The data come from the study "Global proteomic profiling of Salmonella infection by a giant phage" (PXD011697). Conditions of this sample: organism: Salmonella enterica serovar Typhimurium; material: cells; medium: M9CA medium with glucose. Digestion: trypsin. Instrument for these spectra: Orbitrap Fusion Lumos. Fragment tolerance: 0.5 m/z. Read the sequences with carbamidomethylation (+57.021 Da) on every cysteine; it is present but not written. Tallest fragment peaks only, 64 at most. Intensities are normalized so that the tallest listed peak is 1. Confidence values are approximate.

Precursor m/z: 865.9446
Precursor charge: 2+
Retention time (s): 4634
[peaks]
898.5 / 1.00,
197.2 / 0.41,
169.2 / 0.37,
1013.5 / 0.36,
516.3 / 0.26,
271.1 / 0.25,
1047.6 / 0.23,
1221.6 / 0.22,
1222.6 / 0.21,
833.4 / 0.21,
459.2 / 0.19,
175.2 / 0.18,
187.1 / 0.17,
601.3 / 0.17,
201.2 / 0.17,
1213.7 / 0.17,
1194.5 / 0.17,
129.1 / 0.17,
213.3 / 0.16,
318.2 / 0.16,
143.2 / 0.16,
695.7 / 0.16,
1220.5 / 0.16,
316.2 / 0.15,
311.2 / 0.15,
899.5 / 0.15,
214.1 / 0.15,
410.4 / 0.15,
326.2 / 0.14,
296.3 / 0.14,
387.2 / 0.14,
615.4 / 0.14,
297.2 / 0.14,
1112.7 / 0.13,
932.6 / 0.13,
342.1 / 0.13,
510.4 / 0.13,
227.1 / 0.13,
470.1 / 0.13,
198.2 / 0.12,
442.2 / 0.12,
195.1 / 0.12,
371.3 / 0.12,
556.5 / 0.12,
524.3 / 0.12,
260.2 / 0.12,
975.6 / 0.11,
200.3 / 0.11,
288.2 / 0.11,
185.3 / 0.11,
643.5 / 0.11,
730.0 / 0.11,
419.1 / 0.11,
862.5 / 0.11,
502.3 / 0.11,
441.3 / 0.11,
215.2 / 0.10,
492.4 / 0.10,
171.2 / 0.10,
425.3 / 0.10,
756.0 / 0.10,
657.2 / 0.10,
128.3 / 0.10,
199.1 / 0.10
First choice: VTGEMTVDPSVVPLMR [secure]
Formula: C74H127N19O24S2; Calculated mass: 1729.8743 Da; Matched intensity: 31%; Bond coverage: 10 of 15; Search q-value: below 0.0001
Labelled peaks: 175.2 (y1); 419.1 (y3); 516.3 (y4); 615.4 (y5); 898.5 (y8); 1013.5 (y9); 1112.7 (y10); 1213.7 (y11); 201.2 (b2); 387.2 (b4); 833.4 (b8); 288.2 (y2-H2O); 601.3 (b6-H2O); 899.5 (y8+i)